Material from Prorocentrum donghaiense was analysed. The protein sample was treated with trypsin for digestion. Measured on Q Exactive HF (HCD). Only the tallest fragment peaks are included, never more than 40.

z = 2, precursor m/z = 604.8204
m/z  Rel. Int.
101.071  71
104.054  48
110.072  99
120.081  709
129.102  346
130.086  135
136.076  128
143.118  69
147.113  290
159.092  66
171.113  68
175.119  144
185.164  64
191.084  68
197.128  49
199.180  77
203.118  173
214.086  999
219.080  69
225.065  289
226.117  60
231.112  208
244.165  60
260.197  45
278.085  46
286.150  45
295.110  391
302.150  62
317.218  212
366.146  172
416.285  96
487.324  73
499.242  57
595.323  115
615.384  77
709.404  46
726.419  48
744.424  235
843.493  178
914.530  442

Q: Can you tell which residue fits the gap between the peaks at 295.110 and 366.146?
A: A difference of 71.036 is observed; it matches alanine (A), residue mass 71.037.

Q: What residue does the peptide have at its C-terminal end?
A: Residue: lysine (K).

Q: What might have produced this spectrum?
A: FM(+15.99)AVEQAVGLK
ID confidence: high, 99%

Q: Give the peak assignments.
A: 101.071: Imm-Q, 104.054: Imm-M, 120.081: Imm-F, 129.102: y1-18, 130.086: y1-17, 143.118: int(AV-28), 147.113: y1, 171.113: int(AV), 191.084: int(M(+15.99)A-28), 219.080: int(M(+15.99)A), 231.112: b2-64, 244.165: y5^2, 260.197: y2, 295.110: b2, 302.150: b3-64, 317.218: y3, 366.146: b3, 416.285: y4, 487.324: y5, 615.384: y6, 726.419: y7-18, 744.424: y7, 843.493: y8, 914.530: y9

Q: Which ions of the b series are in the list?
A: b2 and b3.

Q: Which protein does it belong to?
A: Solute-binding protein family 3/N-terminal domain-containing protein (PCOR1329_LOCUS68532, A0ABN9WNE2, Prorocentrum cordatum), residues 214 to 224.

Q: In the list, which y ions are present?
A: y1, y2, y3, y4, y5, y6, y7, y8 and y9.

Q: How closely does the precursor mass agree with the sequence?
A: Taking 604.8208 as the calculated m/z, the error equals -0.7 ppm.